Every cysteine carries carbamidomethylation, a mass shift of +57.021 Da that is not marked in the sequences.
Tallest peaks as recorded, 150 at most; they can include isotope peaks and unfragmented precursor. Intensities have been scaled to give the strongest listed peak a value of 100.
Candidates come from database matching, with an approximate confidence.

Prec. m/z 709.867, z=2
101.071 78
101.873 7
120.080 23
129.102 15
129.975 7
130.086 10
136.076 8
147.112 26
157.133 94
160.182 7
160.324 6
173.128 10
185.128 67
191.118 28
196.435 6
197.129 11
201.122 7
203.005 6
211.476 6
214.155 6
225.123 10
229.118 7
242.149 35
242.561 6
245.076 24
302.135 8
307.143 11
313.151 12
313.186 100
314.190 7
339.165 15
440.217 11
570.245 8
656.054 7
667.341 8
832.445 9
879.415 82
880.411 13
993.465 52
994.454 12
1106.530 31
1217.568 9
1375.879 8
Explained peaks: 147.11 y1, 667.34 y6, 879.42 y8, 440.22 y8 2+, 993.47 y9, 1106.53 y10, 185.13 b2, 313.19 b3, 129.10 y1-H2O, 130.09 y1-NH3, 1217.57 y11-NH3, 157.13 a2, 214.16 int IQ-CO, 242.15 int IQ, 101.07 Q immonium, 136.08 Y immonium, 314.19 b3 isotope
Assignment: AIQLNPDSAQAYK (confidence 0.99)
Chemical formula: C62H99N17O21; Theoretical neutral mass: 1417.7201 Da; Matched intensity: 70%; Bond coverage: 6 of 12; Protein match: STI1 domain-containing protein (TRIADDRAFT_37729, B3RY90); Position in protein: 179-191; Observed mass: 1417.719 Da; Residues whose order the peaks leave open: A1-I2, P6-D7, S8-Y12

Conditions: Species of origin: Trichoplax sp. H2. Peptides were generated by digestion with trypsin. The spectra come from Q Exactive, and fragmentation was by HCD.